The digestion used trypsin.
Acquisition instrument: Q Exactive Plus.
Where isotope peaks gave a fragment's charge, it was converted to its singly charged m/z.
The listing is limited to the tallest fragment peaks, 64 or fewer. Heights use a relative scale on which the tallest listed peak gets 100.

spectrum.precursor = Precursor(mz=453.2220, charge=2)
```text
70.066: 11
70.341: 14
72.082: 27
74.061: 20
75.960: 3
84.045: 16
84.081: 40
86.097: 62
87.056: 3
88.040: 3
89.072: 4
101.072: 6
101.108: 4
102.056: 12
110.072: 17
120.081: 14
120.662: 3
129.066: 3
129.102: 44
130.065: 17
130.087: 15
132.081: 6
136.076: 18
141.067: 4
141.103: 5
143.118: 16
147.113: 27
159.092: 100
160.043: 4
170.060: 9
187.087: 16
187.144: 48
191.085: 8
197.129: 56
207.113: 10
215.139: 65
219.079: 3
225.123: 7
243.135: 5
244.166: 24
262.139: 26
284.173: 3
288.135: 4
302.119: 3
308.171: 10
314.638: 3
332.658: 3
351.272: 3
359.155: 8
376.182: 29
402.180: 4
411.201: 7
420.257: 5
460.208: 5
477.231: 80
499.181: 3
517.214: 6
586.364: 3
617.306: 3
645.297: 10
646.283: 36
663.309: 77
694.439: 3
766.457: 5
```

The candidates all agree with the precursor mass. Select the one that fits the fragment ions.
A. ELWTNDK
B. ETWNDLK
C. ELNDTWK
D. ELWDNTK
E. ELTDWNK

Best fit: A

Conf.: very high, 98%
Fragment ions:
y1 147.11
y2 262.14
y3 376.18
y4 477.23
y5 663.31
b2 243.14
y1-18 129.10
y1-17 130.09
y3-17 359.16
y4-17 460.21
y5-18 645.30
y5-17 646.28
b2-18 225.12
b3-18 411.20
a1 102.06
a2 215.14
int WT 288.14
int WTN 402.18
imm(T) 74.06
imm(E-18) 84.05
imm(K-17) 84.08
imm(L/I) 86.10
imm(N) 87.06
imm(D) 88.04
imm(K) 101.11
imm(W) 159.09